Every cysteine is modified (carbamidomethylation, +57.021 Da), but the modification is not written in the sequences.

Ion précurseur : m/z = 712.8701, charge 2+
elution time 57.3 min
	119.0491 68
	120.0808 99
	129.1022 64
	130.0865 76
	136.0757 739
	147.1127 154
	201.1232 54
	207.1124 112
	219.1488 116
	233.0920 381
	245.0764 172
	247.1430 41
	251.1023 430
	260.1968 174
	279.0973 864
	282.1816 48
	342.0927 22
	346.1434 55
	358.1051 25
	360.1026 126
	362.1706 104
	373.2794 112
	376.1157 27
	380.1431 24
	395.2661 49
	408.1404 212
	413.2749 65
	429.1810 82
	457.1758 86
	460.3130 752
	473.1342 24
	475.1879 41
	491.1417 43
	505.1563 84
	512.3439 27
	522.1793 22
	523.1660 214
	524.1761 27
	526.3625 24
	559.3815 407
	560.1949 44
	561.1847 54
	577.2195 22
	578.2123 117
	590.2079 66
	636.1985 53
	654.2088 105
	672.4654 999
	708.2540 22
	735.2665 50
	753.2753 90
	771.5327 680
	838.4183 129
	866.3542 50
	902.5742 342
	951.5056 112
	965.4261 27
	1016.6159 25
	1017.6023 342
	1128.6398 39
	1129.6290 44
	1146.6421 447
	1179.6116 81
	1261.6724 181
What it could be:
1) YDEN[Deamidated]MVLVSLLK (confident)
Calculated monoisotopic mass: 1423.7269 Da; Precursor error: -0.9 ppm; Source protein: Ubiquitin-like modifier-activating enzyme ATG7 (ATG7, O95352); Organism: Homo sapiens; Observed mass: 1423.726 Da; Order not shown by the fragments: none
Peak labels:
ion	m/z
y1-H2O	129.1022
y1-NH3	130.0865
imm Y	136.0757
y1	147.1127
int(SL)	201.1232
int(DE)	245.0764
a2	251.1023
y2	260.1968
b2	279.0973
int(DEN[Deamidated]-H2O)	342.0927
int(N[Deamidated]MV)	346.1434
int(EN[Deamidated]M-H2O)	358.1051
int(DEN[Deamidated])	360.1026
y3	373.2794
int(EN[Deamidated]M)	376.1157
a3	380.1431
b3	408.1404
int(LVSL)	413.2749
y4	460.3130
int(EN[Deamidated]MV)	475.1879
int(DEN[Deamidated]M)	491.1417
b4-H2O	505.1563
b4	523.1660
y5	559.3815
b5-H2O	636.1985
b5	654.2088
y6	672.4654
b6-H2O	735.2665
b6	753.2753
y7	771.5327
b7	866.3542
y8	902.5742
b8	965.4261
y9	1017.6023
y10-H2O	1128.6398
y10	1146.6421
y11	1261.6724

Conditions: Derived from Homo sapiens. Digested with trypsin. How were the ions fragmented? By HCD.